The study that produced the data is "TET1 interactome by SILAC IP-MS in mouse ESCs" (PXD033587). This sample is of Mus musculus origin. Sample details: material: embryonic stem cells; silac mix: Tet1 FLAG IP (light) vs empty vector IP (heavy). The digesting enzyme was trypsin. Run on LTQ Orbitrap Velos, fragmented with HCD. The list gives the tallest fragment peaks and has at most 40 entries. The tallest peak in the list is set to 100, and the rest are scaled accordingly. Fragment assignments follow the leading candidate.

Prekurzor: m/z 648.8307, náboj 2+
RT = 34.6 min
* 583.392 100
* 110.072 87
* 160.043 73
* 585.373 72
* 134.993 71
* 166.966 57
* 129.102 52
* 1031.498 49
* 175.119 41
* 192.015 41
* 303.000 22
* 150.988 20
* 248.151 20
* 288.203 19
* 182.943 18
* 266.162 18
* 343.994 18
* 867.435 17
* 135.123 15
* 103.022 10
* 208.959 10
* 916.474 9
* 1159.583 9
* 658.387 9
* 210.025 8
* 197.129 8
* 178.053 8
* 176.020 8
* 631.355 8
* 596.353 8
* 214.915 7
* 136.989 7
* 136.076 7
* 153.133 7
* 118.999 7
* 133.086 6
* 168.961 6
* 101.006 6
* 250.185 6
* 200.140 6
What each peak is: immonium H 110.072 | y1 175.119 | b2-H2O 248.151 | b2 266.162 | y2 288.203 | y5 658.387 | y7 916.474 | y8 1031.498 | y9 1159.583
Best match: HKDEEIQELR (secure, 99%)
PTMs: none
Mass error: -0.1 ppm
Share of listed intensity explained: 27%
Bond coverage: 6 of 9
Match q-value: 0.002
Observed mass: 1295.647 Da
Order taken from the database: I6-E8